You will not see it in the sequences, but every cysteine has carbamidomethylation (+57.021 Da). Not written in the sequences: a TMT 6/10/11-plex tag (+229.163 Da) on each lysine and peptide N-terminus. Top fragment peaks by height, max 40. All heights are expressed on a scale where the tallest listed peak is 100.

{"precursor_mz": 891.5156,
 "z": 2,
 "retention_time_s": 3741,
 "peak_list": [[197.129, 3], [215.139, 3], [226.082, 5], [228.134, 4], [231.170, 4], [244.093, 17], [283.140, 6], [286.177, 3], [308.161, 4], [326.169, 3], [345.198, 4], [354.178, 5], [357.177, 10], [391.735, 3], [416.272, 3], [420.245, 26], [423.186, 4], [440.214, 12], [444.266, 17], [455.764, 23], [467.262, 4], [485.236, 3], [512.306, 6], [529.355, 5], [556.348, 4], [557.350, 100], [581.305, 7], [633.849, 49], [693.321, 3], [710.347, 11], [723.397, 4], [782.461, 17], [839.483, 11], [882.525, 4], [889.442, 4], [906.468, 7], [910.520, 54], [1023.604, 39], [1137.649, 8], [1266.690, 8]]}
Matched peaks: y2 (231.170); b1 (345.198); b2 (444.266); b3 (557.350); b5 (782.461); b6 (839.483); b7 (910.520); b8 (1023.604); b9 (1137.649); b10 (1266.690); a2 (416.272); a3 (529.355); a7 (882.525); internal-LT-H2O (197.129); internal-LT (215.139); internal-NE-H2O (226.082); internal-IN (228.134); internal-NE (244.093); internal-PQG (283.140); internal-LTA (286.177); internal-PQGA (354.178); internal-INE (357.177); internal-PQGAI (467.262); internal-PQGAIN (581.305)
Putative peptide: DVIPQGAINELTALV - 99%
PTMs: only the fixed ones; Molecular formula: C77[13C]4H137N18[15N]O25; Monoisotopic mass: 1781.0138 Da; Mass error: +1.6 ppm; Source protein: Antithrombin-III (Serpinc1, P32261); Location: 233-247; Protein's organism: Mus musculus

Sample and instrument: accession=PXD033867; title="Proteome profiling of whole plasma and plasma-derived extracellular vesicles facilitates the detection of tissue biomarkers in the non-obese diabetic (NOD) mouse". The sample originates from Mus musculus. For digestion, trypsin was used. The mass spectrometer used was Q Exactive HF, with HCD as the fragmentation method.